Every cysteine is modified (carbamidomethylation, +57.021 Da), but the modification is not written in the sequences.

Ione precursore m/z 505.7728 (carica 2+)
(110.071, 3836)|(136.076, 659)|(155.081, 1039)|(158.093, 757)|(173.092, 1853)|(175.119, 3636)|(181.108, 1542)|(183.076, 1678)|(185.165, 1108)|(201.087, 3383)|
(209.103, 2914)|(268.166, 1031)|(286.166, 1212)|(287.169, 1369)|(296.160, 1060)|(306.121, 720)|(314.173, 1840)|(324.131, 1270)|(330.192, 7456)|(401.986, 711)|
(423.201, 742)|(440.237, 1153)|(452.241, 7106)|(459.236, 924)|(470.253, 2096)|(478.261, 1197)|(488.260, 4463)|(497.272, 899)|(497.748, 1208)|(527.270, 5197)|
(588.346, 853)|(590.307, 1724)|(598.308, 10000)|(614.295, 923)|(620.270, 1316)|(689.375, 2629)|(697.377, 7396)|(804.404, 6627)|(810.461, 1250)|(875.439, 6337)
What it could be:
1. EAIVASGAHR (confident, 99%)
Cleavages seen: 6 of 9
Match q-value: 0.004
Source protein: 5-methyltetrahydropteroyltriglutamate--homocysteine methyltransferase (metE, P9WK07)
Residues: 404-413
Organism: Mycobacterium tuberculosis
Observed mass: 1009.531 Da
Peptide ends: one end was not made by the enzyme
Order not fixed by the main ion series: E1-A2, G7-H9
Peak annotations:
598.308  y6
697.377  y7
527.270  y5
110.071  H immonium
175.119  y1
201.087  b2
209.103  int(AH)
173.092  a2
314.173  b3
183.076  b2-H2O
181.108  int(AH-CO)
810.461  y8
440.237  y4
296.160  b3-H2O
158.093  y1-NH3

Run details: The sample analysed here came from Mycobacterium tuberculosis H37Rv. Enzyme used for proteolysis: trypsin. Source instrument: Orbitrap Eclipse.